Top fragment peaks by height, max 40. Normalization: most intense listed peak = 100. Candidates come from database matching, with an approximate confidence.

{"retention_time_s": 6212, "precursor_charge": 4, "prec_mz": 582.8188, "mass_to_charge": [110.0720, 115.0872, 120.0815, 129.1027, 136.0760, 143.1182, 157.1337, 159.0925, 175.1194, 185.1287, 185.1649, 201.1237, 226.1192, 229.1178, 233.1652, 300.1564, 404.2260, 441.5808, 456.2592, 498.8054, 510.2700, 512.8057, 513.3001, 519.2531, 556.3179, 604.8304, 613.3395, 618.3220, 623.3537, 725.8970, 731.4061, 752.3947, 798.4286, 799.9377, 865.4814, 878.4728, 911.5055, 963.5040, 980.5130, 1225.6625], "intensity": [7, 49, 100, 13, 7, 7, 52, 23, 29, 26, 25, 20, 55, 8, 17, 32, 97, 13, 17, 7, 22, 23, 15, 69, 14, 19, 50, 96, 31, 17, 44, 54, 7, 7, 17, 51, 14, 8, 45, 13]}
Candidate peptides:
* WKRPTELLSNPQFIVDGATR | 0.99
Modified residues: none
Formula: C105H166N30O30
Explained intensity: 63%
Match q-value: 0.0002
Source protein: Calpain-1 catalytic subunit (CAPN1, P07384)
Species: Homo sapiens
Fragment annotation: 120.0815 immonium F, 159.0925 immonium W, 175.1194 y1, 201.1237 internal LS, 226.1192 internal PQ, 404.2260 y4, 441.5808 b11+++, 456.2592 b7++, 512.8057 b8++, 519.2531 y5, 556.3179 b9++, 604.8304 b10-NH3++, 613.3395 b10++, 618.3220 y6, 725.8970 b12++, 731.4061 y7, 798.4286 b6, 878.4728 y8, 911.5055 b7, 1225.6625 b10

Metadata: In terms of species, the sample is from Homo sapiens. Experimental condition: material: brain tumor tissue; clinical group: meningioma. The digest was prepared with trypsin. The fragmentation method was HCD, and the measurements were made on Q Exactive.